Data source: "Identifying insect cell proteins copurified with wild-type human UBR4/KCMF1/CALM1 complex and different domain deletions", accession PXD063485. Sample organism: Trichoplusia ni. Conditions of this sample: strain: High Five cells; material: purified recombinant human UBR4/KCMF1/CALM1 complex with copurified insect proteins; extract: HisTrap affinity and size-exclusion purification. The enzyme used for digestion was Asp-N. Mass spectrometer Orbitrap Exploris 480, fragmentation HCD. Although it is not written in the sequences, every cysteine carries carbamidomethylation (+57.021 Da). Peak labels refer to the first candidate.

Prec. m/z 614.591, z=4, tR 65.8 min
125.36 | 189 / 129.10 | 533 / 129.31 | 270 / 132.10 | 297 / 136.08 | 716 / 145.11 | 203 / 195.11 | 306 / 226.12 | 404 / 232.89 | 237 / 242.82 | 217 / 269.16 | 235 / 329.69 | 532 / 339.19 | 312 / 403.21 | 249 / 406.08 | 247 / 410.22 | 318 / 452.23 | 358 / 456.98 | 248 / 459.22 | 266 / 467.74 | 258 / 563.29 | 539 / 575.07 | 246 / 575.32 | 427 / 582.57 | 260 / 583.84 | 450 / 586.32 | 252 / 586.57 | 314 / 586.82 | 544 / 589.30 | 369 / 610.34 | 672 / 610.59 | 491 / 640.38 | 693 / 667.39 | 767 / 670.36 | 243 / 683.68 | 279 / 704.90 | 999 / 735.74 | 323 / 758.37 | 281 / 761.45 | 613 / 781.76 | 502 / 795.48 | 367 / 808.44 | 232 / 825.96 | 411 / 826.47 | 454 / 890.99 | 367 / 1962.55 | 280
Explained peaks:
y11++: 704.90
y5: 667.39
imm. Y: 136.08
y10++: 640.38
prec-NH3++++: 610.34
y12++: 761.45
b4: 563.29
b5-H2O++: 329.69
prec-NH3++++ 13C: 610.59
y13++ 13C: 826.47
y9++: 583.84
y13++: 825.96
y6: 795.48
y1: 132.10
b12-NH3++: 758.37
b7-NH3++: 459.22
b7++: 467.74
b6++: 403.21
y2: 269.16
Putative peptide: DRYKLEELEIENKKLREHL
Reliability: very high
Molecular formula: C108H179N31O34
Share of listed intensity explained: 52%
Bond coverage: 10 of 18
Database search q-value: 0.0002
From protein: Unconventional myosin-Va isoform X1 (LOC113499869, A0A7E5W6V9)
Measured neutral mass: 2454.335 Da
Residues the ladder does not order: D1-K4, L5-E6, E11-K13, L15-E17